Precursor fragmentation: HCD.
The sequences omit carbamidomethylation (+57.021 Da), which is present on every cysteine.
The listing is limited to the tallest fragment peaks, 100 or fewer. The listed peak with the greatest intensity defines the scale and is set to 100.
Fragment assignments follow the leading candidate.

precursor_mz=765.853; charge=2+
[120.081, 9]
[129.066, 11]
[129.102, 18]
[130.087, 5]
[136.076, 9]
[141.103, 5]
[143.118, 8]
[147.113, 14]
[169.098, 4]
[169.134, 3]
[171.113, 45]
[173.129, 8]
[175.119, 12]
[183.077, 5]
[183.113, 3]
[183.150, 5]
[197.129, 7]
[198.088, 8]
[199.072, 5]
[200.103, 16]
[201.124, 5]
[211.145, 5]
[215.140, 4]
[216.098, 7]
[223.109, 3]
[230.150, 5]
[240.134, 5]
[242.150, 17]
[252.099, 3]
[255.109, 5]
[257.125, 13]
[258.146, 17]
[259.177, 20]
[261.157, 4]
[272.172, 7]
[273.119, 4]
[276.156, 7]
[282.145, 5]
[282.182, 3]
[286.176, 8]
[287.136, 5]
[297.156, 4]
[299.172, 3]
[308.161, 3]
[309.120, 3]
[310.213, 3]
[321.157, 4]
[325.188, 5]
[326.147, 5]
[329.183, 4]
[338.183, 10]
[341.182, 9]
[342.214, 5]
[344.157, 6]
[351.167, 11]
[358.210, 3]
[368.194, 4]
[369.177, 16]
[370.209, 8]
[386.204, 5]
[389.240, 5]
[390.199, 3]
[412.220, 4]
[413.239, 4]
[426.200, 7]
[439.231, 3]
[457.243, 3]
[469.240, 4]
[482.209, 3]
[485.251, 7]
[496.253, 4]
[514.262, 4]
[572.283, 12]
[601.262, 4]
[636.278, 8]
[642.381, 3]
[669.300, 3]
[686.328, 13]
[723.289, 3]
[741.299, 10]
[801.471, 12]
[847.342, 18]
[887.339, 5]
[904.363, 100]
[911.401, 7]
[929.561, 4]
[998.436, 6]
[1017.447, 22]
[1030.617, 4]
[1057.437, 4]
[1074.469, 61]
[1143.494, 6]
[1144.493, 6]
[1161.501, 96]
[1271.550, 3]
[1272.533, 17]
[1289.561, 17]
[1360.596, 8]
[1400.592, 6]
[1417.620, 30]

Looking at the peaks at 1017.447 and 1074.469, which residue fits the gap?
Measured gap 57.022 versus residue mass 57.021: a match to glycine (G).

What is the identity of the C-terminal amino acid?
Tyrosine (Y)

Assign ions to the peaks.
904.363: y7
1161.501: y10
1074.469: y9
171.113: b2
1417.620: y13
1017.447: y8
847.342: y6
1272.533: y11-NH3
242.150: b3
1289.561: y11
258.146: int(SGL)
200.103: int(AQ)
257.125: int(GAQ)
572.283: y4
129.066: int(GA)
338.183: y2
120.081: immonium F
136.076: immonium Y
370.209: b4
198.088: int(QS-H2O)
1360.596: y12
636.278: y11-H2O++
143.118: a2
216.098: int(QS)
485.251: y3
1144.493: y10-H2O iso1
344.157: int(GAQS)
1400.592: y13-NH3
1143.494: y10-H2O
240.134: int(SGL-H2O)
887.339: y7-NH3
255.109: int(QSG-H2O)
287.136: int(AQS)
386.204: int(QSGL)
342.214: a4
514.262: b6
273.119: int(QSG)
321.157: y2-NH3
496.253: b6-H2O
1057.437: y9-NH3
457.243: b5
669.300: y5-H2O
1271.550: y11-H2O
439.231: b5-H2O

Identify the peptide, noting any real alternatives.
IGAQSGLGCN(deam)SFRY
Match confidence: 0.99